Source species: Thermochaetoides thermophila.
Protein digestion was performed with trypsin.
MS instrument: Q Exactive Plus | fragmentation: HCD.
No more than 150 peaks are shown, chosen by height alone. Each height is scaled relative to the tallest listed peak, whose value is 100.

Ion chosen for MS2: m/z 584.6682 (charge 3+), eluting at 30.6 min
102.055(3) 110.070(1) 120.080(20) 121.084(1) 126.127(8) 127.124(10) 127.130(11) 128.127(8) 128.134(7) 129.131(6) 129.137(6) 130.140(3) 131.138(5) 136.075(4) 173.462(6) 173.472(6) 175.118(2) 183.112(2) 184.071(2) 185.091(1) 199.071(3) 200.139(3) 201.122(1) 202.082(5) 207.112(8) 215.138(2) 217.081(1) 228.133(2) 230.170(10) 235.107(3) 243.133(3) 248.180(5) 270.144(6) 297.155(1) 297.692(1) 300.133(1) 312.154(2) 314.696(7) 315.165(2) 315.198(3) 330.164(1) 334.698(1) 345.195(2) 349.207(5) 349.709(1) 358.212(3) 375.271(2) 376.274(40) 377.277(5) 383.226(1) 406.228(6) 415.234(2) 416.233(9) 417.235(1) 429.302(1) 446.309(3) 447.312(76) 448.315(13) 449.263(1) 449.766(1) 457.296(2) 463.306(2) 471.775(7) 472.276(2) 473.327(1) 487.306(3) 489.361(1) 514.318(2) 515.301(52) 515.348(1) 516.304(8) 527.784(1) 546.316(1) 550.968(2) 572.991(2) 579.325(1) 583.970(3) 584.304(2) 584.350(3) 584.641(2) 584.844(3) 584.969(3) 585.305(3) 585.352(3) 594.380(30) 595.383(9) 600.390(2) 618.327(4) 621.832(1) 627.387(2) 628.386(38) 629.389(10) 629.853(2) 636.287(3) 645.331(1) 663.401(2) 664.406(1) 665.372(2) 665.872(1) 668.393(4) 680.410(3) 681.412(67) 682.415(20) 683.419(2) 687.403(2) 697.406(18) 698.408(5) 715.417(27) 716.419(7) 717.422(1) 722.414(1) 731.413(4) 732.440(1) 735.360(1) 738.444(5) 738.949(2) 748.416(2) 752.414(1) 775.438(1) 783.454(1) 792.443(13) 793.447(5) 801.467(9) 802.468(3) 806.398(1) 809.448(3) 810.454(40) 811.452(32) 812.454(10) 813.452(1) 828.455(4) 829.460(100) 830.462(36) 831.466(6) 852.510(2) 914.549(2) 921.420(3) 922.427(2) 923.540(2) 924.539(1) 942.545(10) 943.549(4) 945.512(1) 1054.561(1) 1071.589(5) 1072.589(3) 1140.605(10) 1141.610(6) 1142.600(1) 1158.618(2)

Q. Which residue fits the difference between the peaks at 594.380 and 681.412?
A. The gap equals 87.032 and corresponds to serine (S), which has a residue mass of 87.032.

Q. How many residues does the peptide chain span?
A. Residues: 12.

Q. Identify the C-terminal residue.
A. That is lysine (K).

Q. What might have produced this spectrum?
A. (tmt)-DAVLSNIESFAK(tmt) (prob. 99%)

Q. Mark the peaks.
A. {"376.274": "y1 +K(tmt)", "447.312": "y2 +A", "594.380": "y3 +F", "297.692": "y3 2+", "681.412": "y4 +S", "810.454": "y5 +E", "923.540": "y6 +I", "345.195": "b1 +(tmt)-D", "416.233": "b2 +A", "515.301": "b3 +V", "628.386": "b4 +L", "715.417": "b5 +S", "829.460": "b6 +N", "942.545": "b7 +I", "1071.589": "b8 +E", "1158.618": "b9 +S", "429.302": "y2-H2O", "663.401": "y4-H2O", "792.443": "y5-H2O", "697.406": "b5-H2O", "1054.561": "b8-NH3", "1140.605": "b9-H2O", "487.306": "a3", "600.390": "a4", "801.467": "a6", "914.549": "a7", "183.112": "int LS-H2O", "184.071": "int SN-H2O", "199.071": "int ES-H2O", "200.139": "int NI-CO", "201.122": "int LS", "202.082": "int SN", "207.112": "int SF-CO", "215.138": "int IE-CO", "217.081": "int ES", "228.133": "int NI", "235.107": "int SF", "243.133": "int IE", "297.155": "int LSN-H2O", "312.154": "int IES-H2O", "315.165": "int LSN", "330.164": "int IES", "102.055": "Imm-E", "120.080": "Imm-F", "230.170": "cleaved tag", "126.127": "reporter", "127.124": "reporter", "127.130": "reporter", "128.127": "reporter", "128.134": "reporter", "129.131": "reporter", "129.137": "reporter", "130.140": "reporter", "131.138": "reporter", "121.084": "Imm-F 13C", "377.277": "y1 13C", "417.235": "b2 13C", "448.315": "y2 13C", "516.304": "b3 13C", "595.383": "y3 13C", "629.389": "b4 13C", "664.406": "y4-H2O 13C", "682.415": "y4 13C", "683.419": "y4 13C2", "698.408": "b5-H2O 13C", "716.419": "b5 13C", "717.422": "b5 13C2", "793.447": "y5-H2O 13C", "802.468": "a6 13C", "811.452": "y5 13C", "812.454": "y5 13C2", "813.452": "y5 13C3", "830.462": "b6 13C", "831.466": "b6 13C2", "924.539": "y6 13C", "943.549": "b7 13C", "1072.589": "b8 13C", "1141.610": "b9-H2O 13C"}

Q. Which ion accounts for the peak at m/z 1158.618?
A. m/z 1158.618 represents b9, namely the first 9 residues (DAVLSNIES), charge 1+.